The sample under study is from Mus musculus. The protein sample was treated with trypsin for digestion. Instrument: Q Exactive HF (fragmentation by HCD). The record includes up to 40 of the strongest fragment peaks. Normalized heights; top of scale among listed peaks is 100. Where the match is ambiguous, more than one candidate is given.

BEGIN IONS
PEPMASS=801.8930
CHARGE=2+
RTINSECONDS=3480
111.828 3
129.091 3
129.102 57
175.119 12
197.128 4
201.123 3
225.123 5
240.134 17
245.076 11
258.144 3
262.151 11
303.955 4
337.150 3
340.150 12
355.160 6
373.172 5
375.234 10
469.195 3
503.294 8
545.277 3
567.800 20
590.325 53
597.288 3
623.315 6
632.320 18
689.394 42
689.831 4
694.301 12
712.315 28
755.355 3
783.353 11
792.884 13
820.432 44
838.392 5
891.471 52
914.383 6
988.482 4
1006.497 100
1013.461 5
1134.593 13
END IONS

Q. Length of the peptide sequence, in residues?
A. The peptide is 14 residues long.

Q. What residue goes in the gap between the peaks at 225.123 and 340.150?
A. The residue matching the gap of 115.027 is aspartate (D), residue mass 115.027.

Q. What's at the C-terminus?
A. Arginine, written R.

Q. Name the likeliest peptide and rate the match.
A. (-17.03)-QLDEKDAMVSQLSR
Conf.: 99%

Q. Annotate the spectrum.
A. y1 at 175.12; a2 at 197.13; internal LS at 201.12; b2 at 225.12; internal EK-H2O at 240.13; internal DE at 245.08; internal EK at 258.14; y2 at 262.15; b3 at 340.15; internal DEK-H2O at 355.16; internal DEK at 373.17; y3 at 375.23; b4 at 469.20; y4 at 503.29; y10++ at 567.80; y5 at 590.33; b5 at 597.29; y11-H2O++ at 623.32; y11++ at 632.32; y6 at 689.39; y12++ at 689.83; b6-H2O at 694.30; b6 at 712.32; a7 at 755.36; b7 at 783.35; p-H2O++ at 792.88; y7 at 820.43; y8 at 891.47; b8 at 914.38; y9-H2O at 988.48; y9 at 1006.50; b9 at 1013.46; y10 at 1134.59